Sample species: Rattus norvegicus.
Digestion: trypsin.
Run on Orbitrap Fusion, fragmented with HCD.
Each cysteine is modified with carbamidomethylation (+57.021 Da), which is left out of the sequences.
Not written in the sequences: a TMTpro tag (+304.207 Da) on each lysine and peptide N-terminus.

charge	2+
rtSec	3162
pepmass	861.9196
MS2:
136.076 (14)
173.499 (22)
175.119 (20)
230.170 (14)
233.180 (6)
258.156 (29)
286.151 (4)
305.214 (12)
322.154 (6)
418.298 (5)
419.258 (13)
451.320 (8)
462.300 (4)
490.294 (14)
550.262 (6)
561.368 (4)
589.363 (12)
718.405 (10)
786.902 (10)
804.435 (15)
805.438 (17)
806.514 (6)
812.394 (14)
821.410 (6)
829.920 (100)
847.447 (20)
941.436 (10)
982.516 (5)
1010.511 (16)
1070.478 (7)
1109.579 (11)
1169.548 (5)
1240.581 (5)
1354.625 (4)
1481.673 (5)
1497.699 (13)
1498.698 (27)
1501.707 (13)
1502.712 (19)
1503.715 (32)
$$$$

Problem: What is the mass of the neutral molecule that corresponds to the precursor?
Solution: It comes to 1721.825 Da, via (m/z − 1.00728) × 2.

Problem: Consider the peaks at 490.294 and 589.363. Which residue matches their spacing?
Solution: A residue mass of 99.068, that of valine (V), matches the observed gap of 99.069.

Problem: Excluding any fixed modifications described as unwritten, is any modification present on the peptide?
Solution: Yes. What should be reported: oxidation on M10.

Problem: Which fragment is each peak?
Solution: 175.12 y1 +R | 322.15 y2 +M[+15.9949] | 419.26 b1 +N | 490.29 b2 +A | 589.36 b3 +V | 718.41 b4 +E | 847.45 b5 +E | 1010.51 b6 +Y | 1109.58 b7 +V | 258.16 y2-CH4SO | 550.26 y4-CH4SO | 812.39 y6-CH4SO | 941.44 y7-CH4SO | 1070.48 y8-CH4SO | 1169.55 y9-CH4SO | 1240.58 y10-CH4SO | 462.30 a2 | 561.37 a3 | 982.52 a6 | 829.92 prec-CH4SO++ | 136.08 Y immonium | 305.21 whole tag

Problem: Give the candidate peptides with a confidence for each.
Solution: NAVEEYVYEM[+15.9949]R, near certain, 99%

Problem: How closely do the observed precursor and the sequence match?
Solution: From the calculated m/z, 861.9200, an error of -0.5 ppm follows.

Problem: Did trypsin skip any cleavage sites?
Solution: No.